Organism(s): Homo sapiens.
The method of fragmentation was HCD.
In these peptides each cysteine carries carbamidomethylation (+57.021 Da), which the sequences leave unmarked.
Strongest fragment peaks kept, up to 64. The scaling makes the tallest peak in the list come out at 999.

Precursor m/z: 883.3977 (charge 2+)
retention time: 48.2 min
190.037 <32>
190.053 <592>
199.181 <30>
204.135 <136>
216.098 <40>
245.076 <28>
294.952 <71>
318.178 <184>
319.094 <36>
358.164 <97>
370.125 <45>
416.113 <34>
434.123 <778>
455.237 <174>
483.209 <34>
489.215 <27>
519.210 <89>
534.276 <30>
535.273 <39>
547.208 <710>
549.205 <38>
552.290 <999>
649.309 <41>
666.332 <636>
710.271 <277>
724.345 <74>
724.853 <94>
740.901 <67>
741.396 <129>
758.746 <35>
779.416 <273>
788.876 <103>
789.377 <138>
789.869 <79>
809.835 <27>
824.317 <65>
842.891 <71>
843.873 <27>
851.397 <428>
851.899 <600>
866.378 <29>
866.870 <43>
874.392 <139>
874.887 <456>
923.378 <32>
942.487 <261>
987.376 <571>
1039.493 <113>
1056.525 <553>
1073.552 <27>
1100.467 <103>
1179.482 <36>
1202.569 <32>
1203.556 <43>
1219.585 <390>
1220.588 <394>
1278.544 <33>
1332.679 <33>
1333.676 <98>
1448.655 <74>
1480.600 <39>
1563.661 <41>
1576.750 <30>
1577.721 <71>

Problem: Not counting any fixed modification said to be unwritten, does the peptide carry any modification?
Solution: Yes, the peptide bears acetylation on the N-terminus and oxidation on M1.

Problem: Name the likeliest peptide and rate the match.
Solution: (ac)-M(ox)EDLYNYINPHNGK
How sure: 0.99
Other contenders: none found

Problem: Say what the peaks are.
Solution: b1 = 190.053 | y2 = 204.135 | int(ED) = 245.076 | y3 = 318.178 | b2 = 319.094 | int(EDL) = 358.164 | b3-CH4SO = 370.125 | b3-H2O = 416.113 | b3 = 434.123 | y4 = 455.237 | b4-CH4SO = 483.209 | a4 = 519.210 | b4 = 547.208 | y5 = 552.290 | y6-NH3 = 649.309 | y6 = 666.332 | b5 = 710.271 | y12²⁺ = 724.345 | y12²⁺ M+1 = 724.853 | y7 = 779.416 | y13²⁺ = 788.876 | y13²⁺ M+1 = 789.377 | b6 = 824.317 | precursor-CH4SO²⁺ = 851.397 | precursor-CH4SO²⁺ M+1 = 851.899 | precursor-H2O²⁺ = 874.392 | precursor-NH3²⁺ = 874.887 | b7-CH4SO = 923.378 | y8 = 942.487 | b7 = 987.376 | y9-NH3 = 1039.493 | y9 = 1056.525 | b8 = 1100.467 | y10-NH3 = 1202.569 | y10 = 1219.585 | y10 M+1 = 1220.588 | y11 = 1332.679 | y13 = 1576.750

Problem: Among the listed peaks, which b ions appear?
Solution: b1, b2, b3, b4, b5, b6, b7 and b8.

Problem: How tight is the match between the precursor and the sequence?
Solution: The error is +1.8 ppm relative to the theoretical m/z of 883.3961.

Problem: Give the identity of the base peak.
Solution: m/z 552.290 is y5: the last 5 residues (PHNGK), charge 1+.

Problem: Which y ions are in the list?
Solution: y2, y3, y4, y5, y6, y7, y8, y9, y10, y11, y12 and y13.